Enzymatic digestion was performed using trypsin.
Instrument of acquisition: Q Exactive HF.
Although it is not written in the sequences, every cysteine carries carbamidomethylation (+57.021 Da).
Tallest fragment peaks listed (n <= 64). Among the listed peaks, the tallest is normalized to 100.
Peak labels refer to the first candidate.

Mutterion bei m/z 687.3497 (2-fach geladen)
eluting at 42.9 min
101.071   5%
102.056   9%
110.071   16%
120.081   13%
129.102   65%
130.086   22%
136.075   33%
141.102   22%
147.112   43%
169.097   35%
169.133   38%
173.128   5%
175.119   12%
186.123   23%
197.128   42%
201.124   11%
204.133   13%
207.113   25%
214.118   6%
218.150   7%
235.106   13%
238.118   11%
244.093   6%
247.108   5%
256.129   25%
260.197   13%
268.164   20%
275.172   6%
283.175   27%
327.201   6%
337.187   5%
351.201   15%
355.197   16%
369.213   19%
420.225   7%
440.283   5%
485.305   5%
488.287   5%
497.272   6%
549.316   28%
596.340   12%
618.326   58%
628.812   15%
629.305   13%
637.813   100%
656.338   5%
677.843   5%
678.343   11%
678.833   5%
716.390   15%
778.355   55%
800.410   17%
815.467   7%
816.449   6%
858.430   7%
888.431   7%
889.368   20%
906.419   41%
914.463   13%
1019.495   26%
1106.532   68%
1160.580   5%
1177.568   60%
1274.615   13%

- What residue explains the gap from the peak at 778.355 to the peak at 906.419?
  A difference of 128.064 is observed; it matches glutamine (Q), residue mass 128.059.

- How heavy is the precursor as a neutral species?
  In daltons, 1372.685, from (m/z − 1.00728) × 2.

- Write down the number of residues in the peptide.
  Residues: 12.

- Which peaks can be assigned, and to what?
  {"y1 +K": 147.112, "y2 +L": 260.197, "y3 +C": 420.225, "y5 +PT": 618.326, "y6 +C": 778.355, "y7 +Q": 906.419, "y8 +L": 1019.495, "y9 +S": 1106.532, "y10 +A": 1177.568, "y11 +P": 1274.615, "y11^2": 637.813, "b2 +VP": 197.128, "b3 +A": 268.164, "b4 +S": 355.197, "b6 +LQ": 596.340, "y1-H2O": 129.102, "y1-NH3": 130.086, "y11-H2O^2": 628.812, "y11-NH3^2": 629.305, "b4-H2O": 337.187, "a2": 169.133, "a4": 327.201, "parent-H2O^2": 678.343, "parent-NH3^2": 678.833, "PA-CO internal": 141.102, "PA internal": 169.097, "SL-CO internal": 173.128, "SL internal": 201.124, "PAS-H2O internal": 238.118, "PAS internal": 256.129, "PASL internal": 369.213, "PASLQ internal": 497.272, "imm(Q)": 101.071}

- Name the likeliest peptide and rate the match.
  VPASLQCPTCLK
ID confidence: confident

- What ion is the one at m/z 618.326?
  The identity of the m/z 618.326 peak is y5: the last 5 residues (PTCLK), charge 1+.

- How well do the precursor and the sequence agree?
  The theoretical m/z is 687.3494, which gives an error of +0.4 ppm.

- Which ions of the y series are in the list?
  y1, y2, y3, y5, y6, y7, y8, y9, y10 and y11.

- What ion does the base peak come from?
  The ion observed at m/z 637.813 is y11^2. It represents the last 11 residues (PASLQCPTCLK), charge 2+.